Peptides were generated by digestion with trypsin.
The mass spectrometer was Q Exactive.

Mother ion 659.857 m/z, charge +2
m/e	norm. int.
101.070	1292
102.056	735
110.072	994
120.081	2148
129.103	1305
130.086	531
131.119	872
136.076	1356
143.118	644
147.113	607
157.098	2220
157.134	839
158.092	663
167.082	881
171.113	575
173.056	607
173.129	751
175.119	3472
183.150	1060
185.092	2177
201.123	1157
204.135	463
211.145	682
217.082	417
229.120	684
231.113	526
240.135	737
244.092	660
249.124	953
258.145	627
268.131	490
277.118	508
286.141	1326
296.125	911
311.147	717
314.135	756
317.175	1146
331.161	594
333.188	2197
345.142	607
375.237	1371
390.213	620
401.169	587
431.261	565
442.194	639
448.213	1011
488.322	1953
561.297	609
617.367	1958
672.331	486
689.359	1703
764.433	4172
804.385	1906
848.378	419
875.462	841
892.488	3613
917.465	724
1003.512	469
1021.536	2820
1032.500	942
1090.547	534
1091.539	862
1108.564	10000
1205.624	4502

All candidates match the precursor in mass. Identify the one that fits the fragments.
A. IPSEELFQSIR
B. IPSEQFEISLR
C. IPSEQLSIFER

Answer B: IPSEQFEISLR. Ion matches (b and y): 7 for A, 10 for B and 7 for C.

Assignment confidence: 99%
Ion assignments: 175.119 is y_1, 375.237 is y_3, 488.322 is y_4, 617.367 is y_5, 764.433 is y_6, 892.488 is y_7, 1021.536 is y_8, 1108.564 is y_9, 1205.624 is y_10, 211.145 is b_2, 158.092 is y_1-NH3, 875.462 is y_7-NH3, 1090.547 is y_9-H2O, 1091.539 is y_9-NH3, 183.150 is a_2, 157.098 is internal PS-CO, 167.082 is internal PS-H2O, 173.129 is internal IS-CO, 185.092 is internal PS, 201.123 is internal IS, 217.082 is internal SE, 249.124 is internal FE-CO, 277.118 is internal FE, 296.125 is internal PSE-H2O, 314.135 is internal PSE, 345.142 is internal SEQ, 442.194 is internal PSEQ, 102.056 is imm(E), 120.081 is imm(F)
Further peaks fit a co-eluting peptide: DGLDLDQIDASR, 2+, precursor 659.32. Ions: 173.056 is b_2, 286.141 is b_3, 333.188 is y_3, 401.169 is b_4, 689.359 is y_6, 804.385 is y_7, 1032.500 is y_9